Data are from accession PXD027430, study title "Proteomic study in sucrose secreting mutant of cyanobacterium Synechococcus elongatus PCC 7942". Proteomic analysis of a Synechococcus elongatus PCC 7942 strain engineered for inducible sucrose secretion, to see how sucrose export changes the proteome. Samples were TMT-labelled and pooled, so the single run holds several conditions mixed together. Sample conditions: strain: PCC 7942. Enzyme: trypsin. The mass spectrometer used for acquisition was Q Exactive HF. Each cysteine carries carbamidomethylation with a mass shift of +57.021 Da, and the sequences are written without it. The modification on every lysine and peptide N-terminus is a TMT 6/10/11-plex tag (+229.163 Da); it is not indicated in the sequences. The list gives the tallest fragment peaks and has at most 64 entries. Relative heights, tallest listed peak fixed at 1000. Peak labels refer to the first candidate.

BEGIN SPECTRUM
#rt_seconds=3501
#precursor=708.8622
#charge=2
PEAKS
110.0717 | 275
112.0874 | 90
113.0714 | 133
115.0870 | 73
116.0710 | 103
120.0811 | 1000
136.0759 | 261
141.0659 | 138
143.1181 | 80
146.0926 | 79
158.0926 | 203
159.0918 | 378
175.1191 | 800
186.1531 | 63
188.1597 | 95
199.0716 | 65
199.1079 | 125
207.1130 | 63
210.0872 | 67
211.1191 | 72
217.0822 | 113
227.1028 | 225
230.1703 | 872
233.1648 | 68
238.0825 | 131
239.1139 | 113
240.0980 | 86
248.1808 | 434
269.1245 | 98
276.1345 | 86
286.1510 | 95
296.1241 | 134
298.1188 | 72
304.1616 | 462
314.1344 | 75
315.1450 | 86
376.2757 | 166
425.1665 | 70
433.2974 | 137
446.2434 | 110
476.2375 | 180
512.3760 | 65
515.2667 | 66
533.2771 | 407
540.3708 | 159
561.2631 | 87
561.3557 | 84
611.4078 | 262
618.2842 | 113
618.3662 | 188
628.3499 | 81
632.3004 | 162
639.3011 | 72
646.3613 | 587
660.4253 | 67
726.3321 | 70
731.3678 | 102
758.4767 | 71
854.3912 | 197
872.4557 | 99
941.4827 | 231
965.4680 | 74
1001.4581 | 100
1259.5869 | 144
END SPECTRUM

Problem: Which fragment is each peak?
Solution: 112.0874 is imm R-NH3, 120.0811 is imm F, 136.0759 is imm Y, 158.0926 is y1-NH3+, 175.1191 is y1+, 230.1703 is cleaved tag, 286.1510 is y2-NH3+, 476.2375 is b2+, 639.3011 is b3+, 726.3321 is b4+, 854.3912 is b5+, 941.4827 is y7+, 1001.4581 is b6+

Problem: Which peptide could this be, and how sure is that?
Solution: MDYSQFIQR, probability 99%

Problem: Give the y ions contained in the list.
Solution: y1 and y7.